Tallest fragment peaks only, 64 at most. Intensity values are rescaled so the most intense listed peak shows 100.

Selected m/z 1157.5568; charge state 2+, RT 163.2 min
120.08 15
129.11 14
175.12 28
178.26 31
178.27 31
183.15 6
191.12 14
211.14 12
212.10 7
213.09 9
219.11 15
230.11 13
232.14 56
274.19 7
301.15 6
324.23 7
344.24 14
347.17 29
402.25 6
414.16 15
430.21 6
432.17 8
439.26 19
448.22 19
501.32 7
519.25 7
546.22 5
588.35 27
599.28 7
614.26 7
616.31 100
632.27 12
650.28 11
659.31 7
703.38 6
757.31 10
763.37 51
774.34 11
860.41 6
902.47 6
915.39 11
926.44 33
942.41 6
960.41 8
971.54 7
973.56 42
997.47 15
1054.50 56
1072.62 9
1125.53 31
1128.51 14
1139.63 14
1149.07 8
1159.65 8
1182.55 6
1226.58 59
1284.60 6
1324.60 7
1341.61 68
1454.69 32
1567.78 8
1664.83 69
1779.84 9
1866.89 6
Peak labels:
y1 +R 175.12
y2 +G 232.14
y5 +ATD 519.25
y6 +P 616.31
y7 +F 763.37
y8 +Y 926.44
y9 +A 997.47
y10 +G 1054.50
y11 +A 1125.53
y12 +T 1226.58
y13 +D 1341.61
y14 +L 1454.69
y15 +L 1567.78
y16 +P 1664.83
b2 +FA 219.11
b3 +Q 347.17
b4 +T 448.22
b6 +SD 650.28
b8 +PL 860.41
b18 1866.89
y6-NH3 599.28
b4-H2O 430.21
b6-H2O 632.27
a2 191.12
int PL-CO 183.15
int PL 211.14
int QT-H2O 212.10
int DP 213.09
int QT 230.11
int AQT 301.15
int PLL 324.23
int QTSD 432.17
int DPLL 439.26
imm(F) 120.08
Candidate: FAQTSDPLLDTAGAYFPATDGR
Posterior probability: 0.99
Other possibilities: n/a
Monoisotopic mass: 2313.0913 Da; Intensity explained: 70%; Bond coverage: 18 of 21; Source protein: Probable metallopeptidase protein (RHE_CH00723, Q2KC98); Position in protein: 106-127; Precursor neutral mass: 2313.099 Da

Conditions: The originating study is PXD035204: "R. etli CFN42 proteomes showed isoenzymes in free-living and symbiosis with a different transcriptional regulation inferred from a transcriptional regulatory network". Sample species: Rhizobium etli CFN 42. Digested with trypsin. The measurements used LTQ as the mass spectrometer and HCD for fragmentation.